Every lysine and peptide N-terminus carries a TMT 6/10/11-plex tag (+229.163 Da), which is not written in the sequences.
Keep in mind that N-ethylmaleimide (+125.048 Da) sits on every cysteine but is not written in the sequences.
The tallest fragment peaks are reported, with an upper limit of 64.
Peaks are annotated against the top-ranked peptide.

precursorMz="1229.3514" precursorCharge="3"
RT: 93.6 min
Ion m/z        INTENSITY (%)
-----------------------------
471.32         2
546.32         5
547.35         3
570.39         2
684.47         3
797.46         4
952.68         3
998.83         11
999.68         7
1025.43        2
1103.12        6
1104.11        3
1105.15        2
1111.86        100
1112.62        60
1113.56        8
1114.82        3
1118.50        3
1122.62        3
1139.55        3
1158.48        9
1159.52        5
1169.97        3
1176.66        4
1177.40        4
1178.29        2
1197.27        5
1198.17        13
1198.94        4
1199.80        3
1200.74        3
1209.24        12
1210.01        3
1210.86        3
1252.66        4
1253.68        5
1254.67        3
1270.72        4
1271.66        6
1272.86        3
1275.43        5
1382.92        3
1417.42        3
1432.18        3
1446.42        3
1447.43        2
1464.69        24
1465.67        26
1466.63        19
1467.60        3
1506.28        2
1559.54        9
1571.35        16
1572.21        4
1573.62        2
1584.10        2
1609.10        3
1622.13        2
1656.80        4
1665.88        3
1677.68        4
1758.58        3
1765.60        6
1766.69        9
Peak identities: {"546.32": "y3+ +VAK", "1270.72": "y9+", "998.83": "y13++", "1111.86": "y15++ +PE", "471.32": "b2+ +QL", "570.39": "b3+ +V", "684.47": "b4+ +N", "797.46": "b5+ +I", "1025.43": "b6+ +C", "1464.69": "b10+", "1139.55": "y8-H2O+", "1253.68": "y9-NH3+", "1465.67": "y11-NH3+", "1254.67": "y9-NH3+ iso1", "1466.63": "y11-NH3+ iso1"}
Best candidate: QLVNICINPDPEKRPDIAYVYDVAK
Confidence in the match: probable
Molecular formula: C159[13C]12H272N37[15N]3O47S
Calculated mass: 3685.0158 Da
Share of listed intensity explained: 44%
Backbone bonds with an ion: 9 of 24
Protein match: Serine/threonine-protein kinase Nek7 (Nek7, Q9ES74)

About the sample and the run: The sample was obtained from Mus musculus. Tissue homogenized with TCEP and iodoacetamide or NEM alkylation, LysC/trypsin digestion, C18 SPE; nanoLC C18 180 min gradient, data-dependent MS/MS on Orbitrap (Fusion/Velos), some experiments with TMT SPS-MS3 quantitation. The enzyme used for digestion was trypsin. Acquisition details: instrument LTQ Orbitrap Velos, fragmentation CID. Fragment m/z values are accurate only to about 0.5.